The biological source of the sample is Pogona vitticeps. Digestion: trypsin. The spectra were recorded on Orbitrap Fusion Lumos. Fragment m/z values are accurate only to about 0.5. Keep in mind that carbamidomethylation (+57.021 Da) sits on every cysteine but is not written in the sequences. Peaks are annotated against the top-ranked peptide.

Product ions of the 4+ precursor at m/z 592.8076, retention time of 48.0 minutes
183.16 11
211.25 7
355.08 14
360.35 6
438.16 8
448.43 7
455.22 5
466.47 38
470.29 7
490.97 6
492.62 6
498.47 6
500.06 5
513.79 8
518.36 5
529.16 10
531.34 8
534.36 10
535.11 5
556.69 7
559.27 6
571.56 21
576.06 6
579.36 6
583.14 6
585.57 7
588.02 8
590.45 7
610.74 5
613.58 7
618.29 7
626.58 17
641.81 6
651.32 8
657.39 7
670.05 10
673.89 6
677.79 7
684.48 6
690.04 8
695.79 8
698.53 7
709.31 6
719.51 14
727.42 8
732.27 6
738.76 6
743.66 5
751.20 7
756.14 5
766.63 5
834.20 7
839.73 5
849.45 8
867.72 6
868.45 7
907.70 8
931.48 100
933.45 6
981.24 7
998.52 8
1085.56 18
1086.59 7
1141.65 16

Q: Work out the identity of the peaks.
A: y8++ = 466.47 | y4 = 531.34 | y10++ = 571.56 | y5 = 618.29 | y11-H2O++ = 626.58 | y18+++ = 670.05 | b14++ or y6 = 719.51 | b7 = 727.42 | y8 = 931.48 | b10 = 998.52 | y10 = 1141.65

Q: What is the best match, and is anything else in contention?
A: AASMPRLAAETQPIPDTSPMKR (99%)

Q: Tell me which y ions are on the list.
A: y4, y5, y8, y10 and y18.

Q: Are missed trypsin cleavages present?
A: It contains 2, located after R6 and K21.

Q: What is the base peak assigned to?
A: For m/z 931.48, the assignment is y8: the last 8 residues (PDTSPMKR), charge 1+.

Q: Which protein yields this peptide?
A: Voltage-dependent N-type calcium channel subunit alpha (CACNA1B, A0ABM5F6U6), residues 1949 to 1970.